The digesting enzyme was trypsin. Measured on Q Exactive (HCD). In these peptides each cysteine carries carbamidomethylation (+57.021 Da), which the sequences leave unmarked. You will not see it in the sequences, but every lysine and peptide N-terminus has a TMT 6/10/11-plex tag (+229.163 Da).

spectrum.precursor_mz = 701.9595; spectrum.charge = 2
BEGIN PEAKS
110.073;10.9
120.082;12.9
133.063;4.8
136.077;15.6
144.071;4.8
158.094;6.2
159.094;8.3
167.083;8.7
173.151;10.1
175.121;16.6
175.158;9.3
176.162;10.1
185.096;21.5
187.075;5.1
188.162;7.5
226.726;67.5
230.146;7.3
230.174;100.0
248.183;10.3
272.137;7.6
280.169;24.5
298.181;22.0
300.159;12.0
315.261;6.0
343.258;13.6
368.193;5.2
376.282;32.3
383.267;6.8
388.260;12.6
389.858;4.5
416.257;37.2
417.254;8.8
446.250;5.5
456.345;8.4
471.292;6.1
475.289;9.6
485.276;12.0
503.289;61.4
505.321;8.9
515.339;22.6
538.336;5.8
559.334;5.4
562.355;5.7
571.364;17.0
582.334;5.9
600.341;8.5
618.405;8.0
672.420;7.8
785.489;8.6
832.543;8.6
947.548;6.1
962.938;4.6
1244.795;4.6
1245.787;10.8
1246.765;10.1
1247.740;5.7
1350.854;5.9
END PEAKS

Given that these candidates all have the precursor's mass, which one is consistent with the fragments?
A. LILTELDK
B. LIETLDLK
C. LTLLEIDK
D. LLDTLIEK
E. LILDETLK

LLDTLIEK (D).

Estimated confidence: almost certain
Fragment assignments:
intact tag: 230.174
a1: 315.261
b1: 343.258
y1: 376.282
b2: 456.345
y2: 505.321
b3: 571.364
y3: 618.405
b4: 672.420
b5: 785.489
y5: 832.543
y6: 947.548